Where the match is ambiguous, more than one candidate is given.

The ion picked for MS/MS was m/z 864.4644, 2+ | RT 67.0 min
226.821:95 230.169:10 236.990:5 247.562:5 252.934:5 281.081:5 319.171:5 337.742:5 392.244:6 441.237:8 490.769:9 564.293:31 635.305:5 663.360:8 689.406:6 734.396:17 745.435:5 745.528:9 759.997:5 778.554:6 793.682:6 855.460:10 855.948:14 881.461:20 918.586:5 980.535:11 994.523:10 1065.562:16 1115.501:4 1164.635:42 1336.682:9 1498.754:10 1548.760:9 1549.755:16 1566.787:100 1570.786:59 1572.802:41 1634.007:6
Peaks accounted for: 319.171 (y3); 635.305 (y6); 994.523 (y9); 1065.562 (y10); 1164.635 (y11); 1336.682 (y13); 392.244 (b1); 564.293 (b3); 663.360 (b4); 734.396 (b5); 881.461 (b6); 980.535 (b7); 855.460 (precursor-H2O²⁺); 855.948 (precursor-NH3²⁺)
Top hit: [+304.2071]-SGDVAFVINTTSGR (0.99)
Modifications: a TMTpro tag on the N-terminus
Molecular formula: C68[13C]7H123N19[15N]2O25
Monoisotopic mass: 1726.9175 Da
Precursor mass error: -1.9 ppm
Matched intensity: 32%
Backbone bonds with an ion: 8 of 13
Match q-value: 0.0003
Protein match: Carbamoyl-phosphate synthase (carB, Q6MPJ5)
Protein positions: 998-1011
Taxon: Bdellovibrio bacteriovorus
Measured neutral mass: 1726.914 Da

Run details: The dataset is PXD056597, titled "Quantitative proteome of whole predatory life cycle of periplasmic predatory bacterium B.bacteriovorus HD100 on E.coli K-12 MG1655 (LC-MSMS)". Material from Bdellovibrio bacteriovorus HD100 was analysed. The sample: strain: HD100 and K-12 MG1655; material: cell pellet; genotype: wild type; medium: Ca/HEPES buffer. enzyme=trypsin. Mass spectrometer: Orbitrap Fusion Lumos.